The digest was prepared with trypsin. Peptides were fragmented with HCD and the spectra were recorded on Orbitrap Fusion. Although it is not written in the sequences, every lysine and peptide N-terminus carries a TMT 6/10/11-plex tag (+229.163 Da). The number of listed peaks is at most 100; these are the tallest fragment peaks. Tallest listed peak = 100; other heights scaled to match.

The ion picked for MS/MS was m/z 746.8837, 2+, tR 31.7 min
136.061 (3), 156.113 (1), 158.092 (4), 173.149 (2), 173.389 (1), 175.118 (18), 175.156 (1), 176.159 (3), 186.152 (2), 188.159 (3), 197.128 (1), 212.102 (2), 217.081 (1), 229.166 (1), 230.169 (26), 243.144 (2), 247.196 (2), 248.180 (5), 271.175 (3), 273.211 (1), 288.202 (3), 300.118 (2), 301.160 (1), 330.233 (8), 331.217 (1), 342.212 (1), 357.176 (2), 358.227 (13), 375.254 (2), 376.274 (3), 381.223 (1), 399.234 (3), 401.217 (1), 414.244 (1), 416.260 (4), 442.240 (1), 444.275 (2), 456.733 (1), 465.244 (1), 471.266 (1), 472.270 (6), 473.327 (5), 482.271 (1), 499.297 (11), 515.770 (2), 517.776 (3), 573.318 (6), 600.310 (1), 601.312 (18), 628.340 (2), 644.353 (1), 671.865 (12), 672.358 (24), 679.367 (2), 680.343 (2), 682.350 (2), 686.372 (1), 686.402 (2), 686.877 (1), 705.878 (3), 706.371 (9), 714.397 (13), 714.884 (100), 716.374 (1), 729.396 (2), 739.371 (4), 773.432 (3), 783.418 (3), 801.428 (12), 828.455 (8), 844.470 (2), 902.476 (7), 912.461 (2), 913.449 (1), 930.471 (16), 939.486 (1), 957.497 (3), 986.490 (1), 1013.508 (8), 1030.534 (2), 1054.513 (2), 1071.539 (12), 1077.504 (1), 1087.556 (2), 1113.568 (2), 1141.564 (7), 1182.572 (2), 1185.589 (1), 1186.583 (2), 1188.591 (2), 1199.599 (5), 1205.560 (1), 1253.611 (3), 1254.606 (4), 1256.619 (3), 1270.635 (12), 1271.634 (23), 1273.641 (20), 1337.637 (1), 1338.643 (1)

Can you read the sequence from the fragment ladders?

The precursor is at m/z 746.8837, its charge is 2+, and its neutral mass is 1491.753 Da.

y series, C-terminal end first, starting from the mass of water plus a proton (19.018):
y1 175.118: +156.100 = R
y2 288.202: +113.084 = L/I
y3 416.260: +128.058 = Q
End of the y ladder to MH+: 1076.50 = a gap, left open

From a start of one proton (1.007), the b ions read from the N-terminal end:
b1 358.227: +357.220 = Q with the terminal +229.16
b2 472.270: +114.043 = N
b3 601.312: +129.042 = E
b4 714.397: +113.085 = L/I
b5 801.428: +87.031 = S
b6 930.471: +129.043 = E
b7 1077.504: +147.033 = M(+15.99)
b8 1205.560: +128.056 = Q
Last b ion to whole peptide (MH+, less water): 269.19 = a gap that may be L/I + R (this step gives no order)

The spectrum matches QNELSEM(ox)QIR, whose calculated mass is 1491.755 Da. These steps cannot tell L from I.

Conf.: 0.99
Peak annotations: 158.09 y(1)-NH3, 175.12 y(1), 230.17 cleaved tag, 271.18 y(2)-NH3, 288.20 y(2), 330.23 a(1), 357.18 int NEL, 358.23 b(1), 399.23 y(3)-NH3, 416.26 y(3), 444.28 a(2), 472.27 b(2), 499.30 y(4)-CH4SO, 573.32 a(3), 601.31 b(3), 628.34 y(5)-CH4SO, 686.40 a(4), 714.40 b(4), 714.88 parent-CH4SO^2, 773.43 a(5), 783.42 b(5)-H2O, 801.43 b(5), 828.46 y(7)-CH4SO, 902.48 a(6), 912.46 b(6)-H2O, 913.45 b(6)-NH3, 930.47 b(6), 957.50 y(8)-CH4SO, 1013.51 b(7)-CH4SO, 1071.54 y(9)-CH4SO, 1077.50 b(7), 1141.56 b(8)-CH4SO, 1205.56 b(8)